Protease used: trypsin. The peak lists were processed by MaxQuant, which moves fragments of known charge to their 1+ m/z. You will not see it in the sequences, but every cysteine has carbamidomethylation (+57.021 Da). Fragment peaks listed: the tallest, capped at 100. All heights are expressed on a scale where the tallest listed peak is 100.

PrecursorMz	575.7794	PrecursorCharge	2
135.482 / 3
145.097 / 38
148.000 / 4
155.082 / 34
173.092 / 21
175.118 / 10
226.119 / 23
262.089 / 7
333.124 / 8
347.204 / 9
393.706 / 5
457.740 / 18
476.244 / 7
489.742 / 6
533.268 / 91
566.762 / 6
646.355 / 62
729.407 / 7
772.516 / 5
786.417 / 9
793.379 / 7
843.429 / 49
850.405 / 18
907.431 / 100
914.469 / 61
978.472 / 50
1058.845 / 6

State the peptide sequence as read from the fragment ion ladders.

The precursor ion at m/z 575.7794 carries charge 2+, so its neutral mass is 1149.544 Da.

y series, C-terminal residue first, counted from water plus a proton (19.018):
y1 175.118: +156.100 = R
y3 347.204: +172.086 = tentatively A + T, order unknown
y4 476.244: +129.040 = E
y5 533.268: +57.024 = G
y6 646.355: +113.087 = L/I
y7 793.379: +147.024 = M(+15.99)
y8 850.405: +57.026 = G
y9 907.431: +57.026 = G
y10 978.472: +71.041 = A
Last y ion to MH+: 172.08 = tentatively A + T, order unknown

What the steps support is {172.08}AGGM(+15.99)LGE{172.086}R; they leave the rest open. Read L as L or I.

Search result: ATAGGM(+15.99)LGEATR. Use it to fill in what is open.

AT weighs 172.085, for the gap of 172.08.
AT weighs 172.085, for the gap of 172.086.
Whole peptide: calculated 1149.545 Da, measured 1149.544.

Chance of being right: 99%
What each peak is: 907.43 = y(9), 533.27 = y(5), 646.36 = y(6), 914.47 = y(10)-CH4SO, 978.47 = y(10), 843.43 = y(9)-CH4SO, 145.10 = a(2), 155.08 = b(2)-H2O, 226.12 = b(3)-H2O, 173.09 = b(2), 850.41 = y(8), 457.74 = y(10)-CH4SO²⁺, 175.12 = y(1), 347.20 = y(3), 786.42 = y(8)-CH4SO, 333.12 = AGGM(+15.99) internal, 793.38 = y(7), 476.24 = y(4), 489.74 = y(10)²⁺